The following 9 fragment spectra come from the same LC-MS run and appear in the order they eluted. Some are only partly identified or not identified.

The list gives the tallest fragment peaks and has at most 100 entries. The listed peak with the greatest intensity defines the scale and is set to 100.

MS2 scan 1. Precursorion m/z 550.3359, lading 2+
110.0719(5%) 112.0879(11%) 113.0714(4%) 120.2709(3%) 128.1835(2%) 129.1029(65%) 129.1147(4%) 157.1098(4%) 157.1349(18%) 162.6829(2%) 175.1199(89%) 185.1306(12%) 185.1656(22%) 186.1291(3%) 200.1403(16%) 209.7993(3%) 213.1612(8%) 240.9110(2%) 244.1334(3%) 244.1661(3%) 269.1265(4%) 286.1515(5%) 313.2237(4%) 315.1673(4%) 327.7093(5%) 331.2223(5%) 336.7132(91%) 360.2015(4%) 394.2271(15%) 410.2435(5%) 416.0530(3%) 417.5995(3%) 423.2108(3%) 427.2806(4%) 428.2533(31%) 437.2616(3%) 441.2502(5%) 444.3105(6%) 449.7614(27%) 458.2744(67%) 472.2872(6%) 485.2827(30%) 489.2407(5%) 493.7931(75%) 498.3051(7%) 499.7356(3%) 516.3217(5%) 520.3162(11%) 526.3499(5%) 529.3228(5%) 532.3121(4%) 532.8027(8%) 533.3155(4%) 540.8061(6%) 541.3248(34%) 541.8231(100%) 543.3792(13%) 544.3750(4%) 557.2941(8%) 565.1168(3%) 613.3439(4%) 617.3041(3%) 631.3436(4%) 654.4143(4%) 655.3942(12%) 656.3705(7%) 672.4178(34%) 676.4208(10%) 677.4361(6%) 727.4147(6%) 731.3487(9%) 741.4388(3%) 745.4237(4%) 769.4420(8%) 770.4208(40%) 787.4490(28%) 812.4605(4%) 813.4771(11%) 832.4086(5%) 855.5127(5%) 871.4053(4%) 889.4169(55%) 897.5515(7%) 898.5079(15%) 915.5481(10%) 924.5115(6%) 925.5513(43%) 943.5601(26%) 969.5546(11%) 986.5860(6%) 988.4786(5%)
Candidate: IAKDEVIRR
Assignment confidence: secure, 99%
Runners-up: none close
Bond coverage: 8 of 8; Neutral mass: 1098.657 Da; Order not shown by the fragments: none
Annotated peaks: 541.8231 -> precursor-NH3++; 336.7132 -> y5++; 175.1199 -> y1; 493.7931 -> y8++; 458.2744 -> y7++; 925.5513 -> b8; 770.4208 -> y6-NH3; 672.4178 -> y5; 541.3248 -> precursor-H2O++; 428.2533 -> b4; 485.2827 -> y8-NH3++; 787.4490 -> y6; 449.7614 -> y7-NH3++; 157.1349 -> a2; 200.1403 -> internal-AK; 898.5079 -> y7-NH3; 394.2271 -> y6++; 543.3792 -> y4; 655.3942 -> y5-NH3; 185.1306 -> b2; 969.5546 -> y8-NH3; 112.0879 -> imm(R-NH3); 915.5481 -> y7; 769.4420 -> b7; 557.2941 -> b5; 897.5515 -> a8; 498.3051 -> internal-EVIR; 656.3705 -> b6; 444.3105 -> y3; 986.5860 -> y8; 526.3499 -> y4-NH3; 410.2435 -> b4-H2O; 331.2223 -> y2; 327.7093 -> y5-H2O++; 157.1098 -> y1-H2O; 315.1673 -> internal-AKD; 654.4143 -> y5-H2O; 427.2806 -> y3-NH3; 129.1147 -> imm(R); 313.2237 -> b3
Another precursor seems to contribute: LVGTNQEQGR, charge 2, m/z 551.29; its peaks: 213.1612 -> b2; 360.2015 -> y3; 489.2407 -> y4; 617.3041 -> y5; 731.3487 -> y6; 889.4169 -> y8

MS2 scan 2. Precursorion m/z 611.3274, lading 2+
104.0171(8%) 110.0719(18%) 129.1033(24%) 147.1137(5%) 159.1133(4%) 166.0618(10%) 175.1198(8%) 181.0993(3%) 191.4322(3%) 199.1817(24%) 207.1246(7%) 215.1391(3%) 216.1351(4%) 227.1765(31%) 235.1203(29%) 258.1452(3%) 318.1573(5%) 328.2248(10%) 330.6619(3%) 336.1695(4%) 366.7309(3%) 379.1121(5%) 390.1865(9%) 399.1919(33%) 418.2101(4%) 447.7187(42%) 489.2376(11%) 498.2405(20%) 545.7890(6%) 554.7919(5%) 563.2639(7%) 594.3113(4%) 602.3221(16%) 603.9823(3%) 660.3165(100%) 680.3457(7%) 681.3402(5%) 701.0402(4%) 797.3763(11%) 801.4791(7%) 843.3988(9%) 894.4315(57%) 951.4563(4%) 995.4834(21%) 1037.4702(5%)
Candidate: ILTPHPGEMAR
Assignment confidence: secure, 99%
Runners-up: none close
Bond coverage: 6 of 10; Neutral mass: 1220.640 Da; Order not shown by the fragments: G7-A10
Annotated peaks: 660.3165 -> y6; 894.4315 -> y8; 447.7187 -> y8++; 399.1919 -> y7++; 227.1765 -> b2; 235.1203 -> internal-PH; 199.1817 -> a2; 995.4834 -> y9; 498.2405 -> y9++; 110.0719 -> imm(H); 602.3221 -> precursor-H2O++; 797.3763 -> y7; 489.2376 -> y9-H2O++; 328.2248 -> b3; 390.1865 -> y7-H2O++; 175.1198 -> y1; 563.2639 -> y5; 207.1246 -> internal-PH-CO; 318.1573 -> internal-TPH-H2O; 336.1695 -> internal-TPH; 215.1391 -> internal-LT; 330.6619 -> y6++

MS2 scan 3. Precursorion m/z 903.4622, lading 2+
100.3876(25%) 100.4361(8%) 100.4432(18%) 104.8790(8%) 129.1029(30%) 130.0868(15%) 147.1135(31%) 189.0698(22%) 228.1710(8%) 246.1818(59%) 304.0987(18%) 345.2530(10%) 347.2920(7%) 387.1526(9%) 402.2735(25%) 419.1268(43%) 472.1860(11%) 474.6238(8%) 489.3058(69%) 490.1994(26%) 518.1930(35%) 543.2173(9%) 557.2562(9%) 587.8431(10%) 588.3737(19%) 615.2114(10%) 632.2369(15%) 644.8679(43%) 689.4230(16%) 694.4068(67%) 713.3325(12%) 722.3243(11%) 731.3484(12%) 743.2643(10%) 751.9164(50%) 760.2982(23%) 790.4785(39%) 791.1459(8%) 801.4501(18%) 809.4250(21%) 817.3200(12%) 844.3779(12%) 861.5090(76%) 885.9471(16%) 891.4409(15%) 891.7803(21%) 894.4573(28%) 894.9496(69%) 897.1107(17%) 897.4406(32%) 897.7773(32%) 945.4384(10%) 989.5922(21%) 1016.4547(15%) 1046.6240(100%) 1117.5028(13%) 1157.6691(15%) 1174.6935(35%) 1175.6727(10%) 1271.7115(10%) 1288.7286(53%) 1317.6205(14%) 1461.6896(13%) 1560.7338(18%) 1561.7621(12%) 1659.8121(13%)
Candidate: GMDDVNQGKATTVSGVVK
Assignment confidence: secure, 99%
Runners-up: none close
Bond coverage: 16 of 17; Neutral mass: 1804.910 Da; Order not shown by the fragments: G1-M2
Annotated peaks: 1046.6240 -> y11; 861.5090 -> y9; 894.9496 -> precursor-NH3++; 489.3058 -> y5; 694.4068 -> y14++; 246.1818 -> y2; 1288.7286 -> y13; 751.9164 -> y15++; 644.8679 -> y13++; 419.1268 -> b4; 790.4785 -> y8; 518.1930 -> b5; 1174.6935 -> y12; 147.1135 -> y1; 129.1029 -> y1-H2O; 894.4573 -> precursor-H2O++; 490.1994 -> a5; 402.2735 -> y4; 760.2982 -> b7; 189.0698 -> b2; 989.5922 -> y10; 809.4250 -> y16++; 588.3737 -> y6; 304.0987 -> b3; 1560.7338 -> b16; 689.4230 -> y7; 632.2369 -> b6; 130.0868 -> y1-NH3; 1016.4547 -> b10; 1157.6691 -> y12-NH3; 1317.6205 -> b13; 1659.8121 -> b17; 1461.6896 -> b15; 1117.5028 -> b11; 817.3200 -> b8; 731.3484 -> b15++; 722.3243 -> b15-H2O++; 743.2643 -> b7-NH3; 1271.7115 -> y13-NH3; 587.8431 -> y12++; 345.2530 -> y3; 615.2114 -> b6-NH3; 228.1710 -> y2-H2O

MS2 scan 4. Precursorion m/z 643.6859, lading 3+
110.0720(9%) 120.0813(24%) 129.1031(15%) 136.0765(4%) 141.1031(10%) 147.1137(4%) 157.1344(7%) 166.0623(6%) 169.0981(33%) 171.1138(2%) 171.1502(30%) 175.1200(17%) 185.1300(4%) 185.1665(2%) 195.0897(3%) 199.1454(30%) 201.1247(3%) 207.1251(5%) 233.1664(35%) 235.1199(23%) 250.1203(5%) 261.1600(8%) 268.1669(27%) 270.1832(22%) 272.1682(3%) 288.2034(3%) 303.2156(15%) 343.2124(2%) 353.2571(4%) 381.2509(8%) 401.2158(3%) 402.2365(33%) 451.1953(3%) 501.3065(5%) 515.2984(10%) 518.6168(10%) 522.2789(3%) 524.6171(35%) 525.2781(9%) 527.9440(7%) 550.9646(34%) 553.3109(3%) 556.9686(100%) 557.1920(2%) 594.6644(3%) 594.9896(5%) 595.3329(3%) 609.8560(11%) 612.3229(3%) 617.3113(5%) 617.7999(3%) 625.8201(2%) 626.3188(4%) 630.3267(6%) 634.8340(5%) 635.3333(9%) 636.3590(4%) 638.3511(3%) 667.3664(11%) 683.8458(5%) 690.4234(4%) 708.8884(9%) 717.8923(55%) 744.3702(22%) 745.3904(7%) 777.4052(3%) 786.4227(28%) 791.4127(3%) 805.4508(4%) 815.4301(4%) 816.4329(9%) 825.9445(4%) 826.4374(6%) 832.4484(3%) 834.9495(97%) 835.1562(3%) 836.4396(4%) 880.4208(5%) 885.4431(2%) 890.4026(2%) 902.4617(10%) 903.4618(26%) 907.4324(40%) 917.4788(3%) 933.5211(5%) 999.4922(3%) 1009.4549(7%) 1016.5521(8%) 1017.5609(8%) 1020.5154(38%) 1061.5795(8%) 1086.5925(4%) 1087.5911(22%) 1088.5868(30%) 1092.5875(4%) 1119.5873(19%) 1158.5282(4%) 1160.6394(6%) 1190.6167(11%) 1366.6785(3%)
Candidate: FLPHTDLARYPSVEKR
Assignment confidence: secure, 99%
Runners-up: none close
Bond coverage: 9 of 15; Neutral mass: 1928.036 Da; Order not shown by the fragments: A8-E14
Annotated peaks: 556.9686 -> y14+++; 834.9495 -> y14++; 717.8923 -> y12++; 233.1664 -> a2; 524.6171 -> y13+++; 1088.5868 -> y9-NH3; 786.4227 -> y13++; 120.0813 -> imm(F); 175.1200 -> y1; 303.2156 -> y2; 667.3664 -> y11++; 609.8560 -> y10++; 708.8884 -> y12-H2O++; 110.0720 -> imm(H); 1017.5609 -> y8-NH3; 261.1600 -> b2; 826.4374 -> y14-NH3++; 136.0765 -> imm(Y); 825.9445 -> y14-H2O++; 594.6644 -> y15+++; 451.1953 -> internal-PHTD; 553.3109 -> y9++
Another precursor seems to contribute: VVALSANEVPSAK, charge 2, m/z 642.87; its peaks: 147.1137 -> y1; 199.1454 -> b2; 270.1832 -> b3; 402.2365 -> y4; 501.3065 -> y5; 815.4301 -> y8; 902.4617 -> y9; 1086.5925 -> y11

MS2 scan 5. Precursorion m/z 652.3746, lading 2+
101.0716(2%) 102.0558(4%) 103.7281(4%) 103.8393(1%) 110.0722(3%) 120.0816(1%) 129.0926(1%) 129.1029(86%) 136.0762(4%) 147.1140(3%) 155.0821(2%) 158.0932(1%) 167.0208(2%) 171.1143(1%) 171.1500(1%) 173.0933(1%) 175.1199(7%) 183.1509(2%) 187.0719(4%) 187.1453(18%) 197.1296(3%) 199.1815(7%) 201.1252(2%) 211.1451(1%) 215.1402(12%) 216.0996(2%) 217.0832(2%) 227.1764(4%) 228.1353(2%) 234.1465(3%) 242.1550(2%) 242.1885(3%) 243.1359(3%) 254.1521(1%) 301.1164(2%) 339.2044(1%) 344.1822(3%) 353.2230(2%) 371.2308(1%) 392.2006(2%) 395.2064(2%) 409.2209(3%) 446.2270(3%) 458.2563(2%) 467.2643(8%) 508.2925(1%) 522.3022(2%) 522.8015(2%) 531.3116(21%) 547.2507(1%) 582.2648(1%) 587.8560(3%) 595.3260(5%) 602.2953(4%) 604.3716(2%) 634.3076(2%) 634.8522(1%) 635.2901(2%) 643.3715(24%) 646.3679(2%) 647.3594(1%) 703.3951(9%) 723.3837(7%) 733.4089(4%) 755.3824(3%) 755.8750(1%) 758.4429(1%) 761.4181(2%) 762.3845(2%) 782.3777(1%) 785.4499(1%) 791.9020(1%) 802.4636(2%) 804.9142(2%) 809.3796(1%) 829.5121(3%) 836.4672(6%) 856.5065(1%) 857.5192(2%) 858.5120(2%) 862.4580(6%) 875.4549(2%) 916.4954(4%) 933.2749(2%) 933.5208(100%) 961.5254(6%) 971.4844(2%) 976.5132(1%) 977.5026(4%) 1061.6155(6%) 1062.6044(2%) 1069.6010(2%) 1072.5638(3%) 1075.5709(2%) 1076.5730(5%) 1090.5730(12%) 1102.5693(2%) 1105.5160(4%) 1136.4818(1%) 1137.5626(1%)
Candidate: ELKPLQSLGYR
Assignment confidence: secure, 99%
Runners-up: none close
Bond coverage: 9 of 10; Neutral mass: 1302.735 Da; Order not shown by the fragments: G9-Y10
Annotated peaks: 933.5208 -> y8; 643.3715 -> precursor-H2O++; 531.3116 -> y9++; 215.1402 -> a2; 467.2643 -> y8++; 723.3837 -> y6; 175.1199 -> y1; 836.4672 -> y7; 1061.6155 -> y9; 595.3260 -> y5; 916.4954 -> y8-NH3; 136.0762 -> imm(Y); 102.0558 -> a1; 587.8560 -> y10++; 243.1359 -> b2; 242.1885 -> internal-LK; 183.1509 -> internal-PL-CO; 201.1252 -> internal-SL; 522.8015 -> y9-NH3++; 353.2230 -> b3-H2O; 522.3022 -> y9-H2O++; 395.2064 -> y3; 101.0716 -> imm(Q); 216.0996 -> internal-QS; 458.2563 -> y8-H2O++; 339.2044 -> internal-PLQ; 508.2925 -> y4; 158.0932 -> y1-NH3; 371.2308 -> b3; 171.1143 -> internal-LG; 211.1451 -> internal-PL
Another precursor seems to contribute: TIEVEEGTSLVK, charge 2, m/z 652.85; its peaks: 147.1140 -> y1; 344.1822 -> b3; 604.3716 -> y6; 733.4089 -> y7; 862.4580 -> y8; 961.5254 -> y9; 1090.5730 -> y10

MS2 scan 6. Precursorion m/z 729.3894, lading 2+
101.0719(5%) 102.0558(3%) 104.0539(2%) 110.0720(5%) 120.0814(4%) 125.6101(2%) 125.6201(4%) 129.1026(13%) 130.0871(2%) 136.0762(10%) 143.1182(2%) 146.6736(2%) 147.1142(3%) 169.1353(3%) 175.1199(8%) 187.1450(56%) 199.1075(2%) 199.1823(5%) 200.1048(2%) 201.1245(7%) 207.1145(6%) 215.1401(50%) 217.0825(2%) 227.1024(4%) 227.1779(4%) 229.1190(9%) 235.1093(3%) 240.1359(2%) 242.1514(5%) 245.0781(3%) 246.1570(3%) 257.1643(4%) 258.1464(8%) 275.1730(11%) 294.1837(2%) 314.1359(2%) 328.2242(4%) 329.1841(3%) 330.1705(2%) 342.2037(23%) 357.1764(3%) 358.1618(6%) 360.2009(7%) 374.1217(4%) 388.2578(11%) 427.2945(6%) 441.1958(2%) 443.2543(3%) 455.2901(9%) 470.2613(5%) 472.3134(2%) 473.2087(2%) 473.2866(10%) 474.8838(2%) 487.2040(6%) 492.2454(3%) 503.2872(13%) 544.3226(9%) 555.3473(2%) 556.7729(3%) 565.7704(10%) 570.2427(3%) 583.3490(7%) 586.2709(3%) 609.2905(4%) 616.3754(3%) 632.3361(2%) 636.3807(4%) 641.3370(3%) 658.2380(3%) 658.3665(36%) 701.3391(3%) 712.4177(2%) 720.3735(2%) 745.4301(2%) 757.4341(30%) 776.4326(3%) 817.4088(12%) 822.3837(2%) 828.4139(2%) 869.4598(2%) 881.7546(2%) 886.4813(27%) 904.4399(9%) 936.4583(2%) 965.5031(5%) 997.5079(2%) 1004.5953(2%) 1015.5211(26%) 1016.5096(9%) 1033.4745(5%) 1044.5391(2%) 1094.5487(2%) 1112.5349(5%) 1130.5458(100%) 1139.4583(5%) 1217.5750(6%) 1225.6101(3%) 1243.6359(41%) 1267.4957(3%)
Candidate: TLIDEEVNALNAR
Assignment confidence: secure, 99%
Runners-up: none close
Bond coverage: 11 of 12; Neutral mass: 1456.764 Da; Order not shown by the fragments: T1-L2
Annotated peaks: 1130.5458 -> y10; 187.1450 -> a2; 215.1401 -> b2; 1243.6359 -> y11; 658.3665 -> y6; 757.4341 -> y7; 886.4813 -> y8; 1015.5211 -> y9; 342.2037 -> internal-LID; 473.2866 -> y4; 544.3226 -> y5; 229.1190 -> internal-ID; 175.1199 -> y1; 360.2009 -> y3; 201.1245 -> internal-ID-CO; 487.2040 -> internal-IDEE; 358.1618 -> internal-IDE; 199.1823 -> internal-LI-CO; 1112.5349 -> y10-H2O; 227.1779 -> internal-LI; 374.1217 -> internal-DEE; 328.2242 -> b3; 701.3391 -> b6; 245.0781 -> internal-DE; 443.2543 -> b4; 102.0558 -> imm(E); 246.1570 -> y2; 556.7729 -> y10-H2O++; 641.3370 -> y6-NH3; 997.5079 -> y9-H2O; 869.4598 -> y8-NH3; 217.0825 -> internal-DE-CO

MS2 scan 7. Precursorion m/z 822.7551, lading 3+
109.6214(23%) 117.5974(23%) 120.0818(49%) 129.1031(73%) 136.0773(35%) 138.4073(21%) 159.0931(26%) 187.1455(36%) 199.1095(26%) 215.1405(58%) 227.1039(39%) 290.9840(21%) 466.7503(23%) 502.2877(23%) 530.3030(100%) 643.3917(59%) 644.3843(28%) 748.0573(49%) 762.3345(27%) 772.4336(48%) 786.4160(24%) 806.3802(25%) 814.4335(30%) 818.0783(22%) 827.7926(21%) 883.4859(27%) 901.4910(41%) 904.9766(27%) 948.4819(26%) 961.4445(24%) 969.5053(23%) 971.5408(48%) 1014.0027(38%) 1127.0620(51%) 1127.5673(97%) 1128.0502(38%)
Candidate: LTPEMEQFKYEVAQEIGIANR
Assignment confidence: probable, 90%
Runners-up: none close
Bond coverage: 5 of 20; Neutral mass: 2465.243 Da; Order not shown by the fragments: L1-T2, P3-V12, A13-Q14, G17-R21
Annotated peaks: 530.3030 -> y5; 643.3917 -> y6; 215.1405 -> b2; 120.0818 -> imm(F); 772.4336 -> y7; 971.5408 -> y9; 187.1455 -> a2; 136.0773 -> imm(Y)

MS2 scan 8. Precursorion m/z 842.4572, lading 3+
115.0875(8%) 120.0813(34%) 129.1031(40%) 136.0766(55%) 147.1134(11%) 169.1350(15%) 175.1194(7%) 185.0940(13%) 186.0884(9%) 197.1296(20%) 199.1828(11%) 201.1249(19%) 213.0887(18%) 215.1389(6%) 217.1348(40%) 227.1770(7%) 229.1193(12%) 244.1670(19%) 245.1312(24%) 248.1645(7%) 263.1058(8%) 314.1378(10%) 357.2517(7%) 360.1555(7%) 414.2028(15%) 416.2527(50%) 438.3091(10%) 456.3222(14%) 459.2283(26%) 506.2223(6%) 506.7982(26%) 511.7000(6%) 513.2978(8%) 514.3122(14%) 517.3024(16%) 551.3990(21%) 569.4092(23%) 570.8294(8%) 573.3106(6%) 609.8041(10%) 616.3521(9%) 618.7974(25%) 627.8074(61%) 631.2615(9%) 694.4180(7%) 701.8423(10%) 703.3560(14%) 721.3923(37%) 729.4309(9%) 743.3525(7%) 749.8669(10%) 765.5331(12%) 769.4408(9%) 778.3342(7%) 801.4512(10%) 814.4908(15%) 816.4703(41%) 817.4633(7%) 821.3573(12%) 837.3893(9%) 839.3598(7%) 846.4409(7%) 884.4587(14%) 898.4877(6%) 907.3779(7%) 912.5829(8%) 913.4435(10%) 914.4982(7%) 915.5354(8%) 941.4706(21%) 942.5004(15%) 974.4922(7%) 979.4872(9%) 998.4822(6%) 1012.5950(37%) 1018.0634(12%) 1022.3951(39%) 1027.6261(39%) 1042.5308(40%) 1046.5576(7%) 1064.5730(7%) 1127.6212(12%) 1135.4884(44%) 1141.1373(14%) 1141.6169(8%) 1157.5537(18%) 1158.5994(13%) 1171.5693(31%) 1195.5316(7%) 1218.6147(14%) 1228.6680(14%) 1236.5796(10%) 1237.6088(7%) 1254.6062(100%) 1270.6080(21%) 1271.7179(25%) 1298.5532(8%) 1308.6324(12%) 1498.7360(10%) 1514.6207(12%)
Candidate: ILKTIPVFDPFPDTGYGFTPATK
Assignment confidence: secure, 99%
Runners-up: none close
Bond coverage: 16 of 22; Neutral mass: 2524.350 Da; Order not shown by the fragments: K3-T4, P6-V7, P10-F11, G17-F18, P20-A21
Annotated peaks: 1254.6062 -> y12; 627.8074 -> y12++; 136.0766 -> imm(Y); 416.2527 -> y4; 1042.5308 -> y10; 217.1348 -> internal-PF-CO; 129.1031 -> y1-H2O; 1027.6261 -> b9; 721.3923 -> y7; 120.0813 -> imm(F); 459.2283 -> internal-PVFD; 618.7974 -> y12-H2O++; 245.1312 -> internal-PF; 569.4092 -> b5; 551.3990 -> b5-H2O; 941.4706 -> y9; 197.1296 -> internal-PV; 1157.5537 -> y11; 213.0887 -> internal-DP; 517.3024 -> y5; 169.1350 -> b3-H2O++; 884.4587 -> y8; 456.3222 -> b4; 514.3122 -> b9++; 185.0940 -> internal-DP-CO; 765.5331 -> b7; 147.1134 -> y1; 199.1828 -> a2; 438.3091 -> b4-H2O; 1236.5796 -> y12-H2O; 1498.7360 -> y14; 749.8669 -> y14++; 314.1378 -> internal-PDT; 912.5829 -> b8; 263.1058 -> internal-FD; 1046.5576 -> b19-H2O++; 248.1645 -> y2; 360.1555 -> internal-FDP; 227.1770 -> b2; 215.1389 -> internal-TI
Another precursor seems to contribute: KDEEEFEDIYTDPVSLMQLPK, charge 3, m/z 842.74; its peaks: 244.1670 -> y2; 357.2517 -> y3; 616.3521 -> y5; 631.2615 -> b5; 778.3342 -> b6; 816.4703 -> y7; 907.3779 -> b7; 915.5354 -> y8; 1012.5950 -> y9; 1022.3951 -> b8; 1127.6212 -> y10; 1135.4884 -> b9; 1228.6680 -> y11; 1298.5532 -> b10; 1514.6207 -> b12

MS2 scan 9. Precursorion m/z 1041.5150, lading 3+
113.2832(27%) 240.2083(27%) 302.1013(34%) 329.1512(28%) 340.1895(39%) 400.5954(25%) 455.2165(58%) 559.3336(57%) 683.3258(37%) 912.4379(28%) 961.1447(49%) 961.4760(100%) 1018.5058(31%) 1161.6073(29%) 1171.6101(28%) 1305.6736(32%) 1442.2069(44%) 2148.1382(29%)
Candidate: EIPLEDIDYIVM[+15.9949]NHVEGDHSGALPALMK
Assignment confidence: uncertain, 60%
Runners-up: anything else (uncertain, 40%)
Neutral mass: 3121.523 Da
Annotated peaks: 961.4760 -> y18++; 455.2165 -> internal-PLED; 559.3336 -> y5; 340.1895 -> b3; 683.3258 -> internal-PLEDID

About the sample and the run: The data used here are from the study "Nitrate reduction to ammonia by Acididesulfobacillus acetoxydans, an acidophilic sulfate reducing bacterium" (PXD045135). The sample is from Acididesulfobacillus acetoxydans. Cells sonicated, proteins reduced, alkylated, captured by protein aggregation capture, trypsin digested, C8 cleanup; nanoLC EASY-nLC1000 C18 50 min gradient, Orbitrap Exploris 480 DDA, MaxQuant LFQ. Experimental condition: strain: DSM 29876; material: cells; medium: anoxic basal medium with glycerol and yeast extract; time: mid-exponential phase; treatment: nitrate as electron acceptor (20 mM nitrate). Digestion protease: trypsin. Fragmentation was carried out by HCD, with Orbitrap Exploris 480 as the instrument.